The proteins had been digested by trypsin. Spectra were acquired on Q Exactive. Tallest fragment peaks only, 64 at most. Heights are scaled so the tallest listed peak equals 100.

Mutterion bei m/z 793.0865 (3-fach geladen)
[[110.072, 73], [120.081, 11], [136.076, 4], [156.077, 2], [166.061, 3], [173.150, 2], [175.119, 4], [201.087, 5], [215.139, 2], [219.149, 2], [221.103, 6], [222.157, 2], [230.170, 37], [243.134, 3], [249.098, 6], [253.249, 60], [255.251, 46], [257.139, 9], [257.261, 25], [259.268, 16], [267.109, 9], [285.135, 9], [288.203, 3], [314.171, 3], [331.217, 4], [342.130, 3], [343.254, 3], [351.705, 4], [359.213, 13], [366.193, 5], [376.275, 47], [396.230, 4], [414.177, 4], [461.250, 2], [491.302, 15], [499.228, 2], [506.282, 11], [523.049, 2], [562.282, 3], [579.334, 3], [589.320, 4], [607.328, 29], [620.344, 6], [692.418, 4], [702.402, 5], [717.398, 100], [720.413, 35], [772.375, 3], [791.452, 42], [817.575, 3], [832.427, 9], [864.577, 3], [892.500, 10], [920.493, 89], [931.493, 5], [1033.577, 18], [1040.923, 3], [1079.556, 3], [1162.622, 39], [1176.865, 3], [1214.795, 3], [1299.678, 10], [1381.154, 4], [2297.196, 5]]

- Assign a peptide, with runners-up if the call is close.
  (tmt)-EFTLAEIEHFVDPEDK(tmt) (confidence 0.99)

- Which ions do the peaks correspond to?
  110.07 = immonium H; 120.08 = immonium F; 201.09 = internal AE; 215.14 = internal TL; 230.17 = cleaved tag; 243.13 = internal EI; 249.10 = internal EH-H2O; 257.14 = internal HF-CO; 267.11 = internal EH; 285.14 = internal HF; 314.17 = internal LAE; 331.22 = a1; 342.13 = internal DPE; 359.21 = b1; 376.28 = y1; 414.18 = internal EHF; 491.30 = y2; 499.23 = internal HFVD; 506.28 = b2; 579.33 = a3; 589.32 = b3-H2O; 607.33 = b3; 620.34 = y3; 692.42 = a4; 702.40 = b4-H2O; 717.40 = y4; 720.41 = b4; 791.45 = b5; 832.43 = y5; 892.50 = a6; 920.49 = b6; 931.49 = y6; 1033.58 = b7; 1162.62 = b8; 1299.68 = b9

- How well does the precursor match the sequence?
  The deviation from the calculated m/z of 793.0824 is +5.1 ppm.

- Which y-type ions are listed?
  y1, y2, y3, y4, y5 and y6.

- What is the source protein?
  glycine--tRNA ligase (KIW84_036266, A0A9D4Y4F8, Pisum sativum), residues 332 to 347.